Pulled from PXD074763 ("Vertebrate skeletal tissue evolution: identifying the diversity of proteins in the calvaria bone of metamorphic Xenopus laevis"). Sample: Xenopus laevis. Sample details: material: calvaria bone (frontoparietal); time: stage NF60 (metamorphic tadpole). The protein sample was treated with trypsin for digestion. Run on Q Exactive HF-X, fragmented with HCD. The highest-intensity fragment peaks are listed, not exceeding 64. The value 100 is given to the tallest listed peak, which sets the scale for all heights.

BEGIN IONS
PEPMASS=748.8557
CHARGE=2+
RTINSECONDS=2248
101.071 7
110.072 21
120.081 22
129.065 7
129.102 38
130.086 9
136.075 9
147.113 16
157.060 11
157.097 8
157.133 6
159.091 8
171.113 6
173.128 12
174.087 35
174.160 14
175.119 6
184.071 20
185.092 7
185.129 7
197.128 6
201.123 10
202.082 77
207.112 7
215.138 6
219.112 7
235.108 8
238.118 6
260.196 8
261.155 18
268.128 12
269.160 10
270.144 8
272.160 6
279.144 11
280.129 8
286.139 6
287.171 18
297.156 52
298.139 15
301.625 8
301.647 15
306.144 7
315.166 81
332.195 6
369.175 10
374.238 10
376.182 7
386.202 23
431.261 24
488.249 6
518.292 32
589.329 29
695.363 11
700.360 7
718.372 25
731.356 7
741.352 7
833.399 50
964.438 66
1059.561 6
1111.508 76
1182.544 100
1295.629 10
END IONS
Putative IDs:
1. NSIAFMDEASGNLK, very strong, 99%
Modifications: none
Precursor error: -0.6 ppm
Intensity explained: 76%
Bond coverage: 12 of 13
Measured neutral mass: 1495.697 Da
Residues whose order the peaks leave open: N1-S2
Peak assignments:
120.08	imm. F
129.10	y1-H2O
130.09	y1-NH3
147.11	y1
157.13	IA-CO internal
173.13	SI-CO internal
174.09	a2
184.07	b2-H2O
185.13	IA internal
201.12	SI internal
202.08	b2
219.11	AF internal
260.20	y2
272.16	SIA internal
287.17	a3
297.16	b3-H2O
298.14	b3-NH3
315.17	b3
332.20	IAF internal
369.18	b4-NH3
374.24	y3
386.20	b4
431.26	y4
518.29	y5
589.33	y6
700.36	y7-H2O
718.37	y7
833.40	y8
964.44	y9
1111.51	y10
1182.54	y11
1295.63	y12